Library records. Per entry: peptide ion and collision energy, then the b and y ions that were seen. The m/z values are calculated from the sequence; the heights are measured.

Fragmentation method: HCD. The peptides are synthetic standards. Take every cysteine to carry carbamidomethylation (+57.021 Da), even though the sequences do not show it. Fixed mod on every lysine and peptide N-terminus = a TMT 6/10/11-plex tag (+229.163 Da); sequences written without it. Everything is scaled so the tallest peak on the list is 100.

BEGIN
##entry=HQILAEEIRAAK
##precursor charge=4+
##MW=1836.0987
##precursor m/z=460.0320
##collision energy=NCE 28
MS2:
(184.118, 2) = b1++
(248.147, 41) = b2++
(304.690, 30) = b3++
(361.232, 9) = b4++
(367.229, 23) = b1
(376.276, 8) = y1
(394.271, 21) = y5++
(396.750, 3) = b5++
(410.585, 2) = y9+++
(447.313, 1) = y2
(458.793, 13) = y6++
(461.271, 2) = b6++
(495.288, 33) = b2
(518.350, 2) = y3
(523.314, 30) = y7++
(558.832, 100) = y8++
(608.372, 14) = b3
(615.374, 89) = y9++
(671.916, 11) = y10++
(721.456, 1) = b4
(735.946, 1) = y11++
END

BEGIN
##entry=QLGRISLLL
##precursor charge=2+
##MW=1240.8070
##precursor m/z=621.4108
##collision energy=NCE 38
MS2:
(132.102, 14) = y1
(245.186, 49) = y2
(342.721, 55) = b4++
(358.229, 71) = b1
(399.263, 7) = b5++
(442.779, 50) = b6++
(471.313, 30) = b2
(499.321, 80) = b7++
(528.334, 14) = b3
(555.863, 100) = b8++
(684.435, 4) = b4
(714.487, 1) = y6
(771.509, 17) = y7
(884.593, 28) = y8
(997.636, 10) = b7
(1110.720, 3) = b8
END

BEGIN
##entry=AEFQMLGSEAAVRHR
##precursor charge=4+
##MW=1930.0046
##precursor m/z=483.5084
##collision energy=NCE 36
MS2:
(175.119, 30) = y1
(301.207, 7) = b1
(312.178, 7) = y2
(355.214, 12) = y6++
(419.736, 3) = y7++
(430.250, 49) = b2
(463.252, 10) = y8++
(468.279, 1) = y3
(491.762, 100) = y9++
(548.305, 52) = y10++
(567.347, 2) = y4
(577.318, 31) = b3
(613.825, 30) = y11++
(638.385, 1) = y5
(677.854, 1) = y12++
(705.377, 41) = b4
(709.422, 1) = y6
(836.417, 11) = b5
END

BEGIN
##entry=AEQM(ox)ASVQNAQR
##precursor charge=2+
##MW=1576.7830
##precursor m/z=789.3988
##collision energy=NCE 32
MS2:
(175.119, 67) = y1
(301.207, 67) = b1
(430.250, 100) = b2
(558.308, 67) = b3
(715.385, 67) = y6
(873.454, 33) = y8
END

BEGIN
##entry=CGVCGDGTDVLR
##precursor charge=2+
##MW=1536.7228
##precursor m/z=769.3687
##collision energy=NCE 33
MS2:
(175.119, 57) = y1
(288.203, 6) = y2
(387.271, 90) = y3
(390.201, 28) = b1
(447.222, 15) = b2
(502.298, 2) = y4
(546.291, 33) = b3
(660.367, 100) = y6
(706.321, 16) = b4
(763.343, 5) = b5
(832.416, 7) = y8
(878.370, 70) = b6
(935.391, 5) = b7
(992.447, 16) = y9
(1036.439, 4) = b8
(1091.515, 5) = y10
(1148.536, 19) = y11
(1151.466, 50) = b9
(1250.534, 10) = b10
(1363.618, 9) = b11
END

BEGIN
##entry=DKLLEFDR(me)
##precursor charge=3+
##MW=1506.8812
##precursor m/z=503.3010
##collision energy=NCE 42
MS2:
(189.135, 100) = y1
(304.162, 4) = y2
(345.197, 22) = b1
(351.731, 11) = b2++
(408.273, 14) = b3++
(451.230, 13) = y3
(464.815, 11) = b4++
(529.337, 18) = b5++
(580.273, 7) = y4
(582.353, 8) = y7++
(602.871, 2) = b6++
(660.384, 7) = b7++
(693.357, 6) = y5
(806.441, 5) = y6
(1057.666, 1) = b5
END

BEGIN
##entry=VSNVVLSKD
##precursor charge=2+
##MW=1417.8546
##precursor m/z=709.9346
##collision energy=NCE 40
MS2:
(134.045, 2) = y1
(329.239, 85) = b1
(416.271, 38) = b2
(491.303, 31) = y2
(530.314, 97) = b3
(578.335, 72) = y3
(629.382, 100) = b4
(643.416, 23) = b8++
(691.419, 66) = y4
(728.450, 83) = b5
(790.487, 43) = y5
(841.534, 37) = b6
(889.556, 12) = y6
(928.567, 14) = b7
(1003.599, 8) = y7
(1090.631, 31) = y8
END

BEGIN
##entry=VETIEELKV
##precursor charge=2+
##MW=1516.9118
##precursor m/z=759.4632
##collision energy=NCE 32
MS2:
(329.239, 54) = b1
(458.281, 56) = b2
(475.344, 34) = y2
(559.329, 38) = b3
(588.428, 45) = y3
(672.413, 32) = b4
(700.924, 100) = b8++
(717.471, 36) = y4
(801.456, 33) = b5
(846.513, 35) = y5
(930.498, 51) = b6
(959.597, 19) = y6
(1043.582, 22) = b7
(1060.645, 28) = y7
(1189.688, 41) = y8
END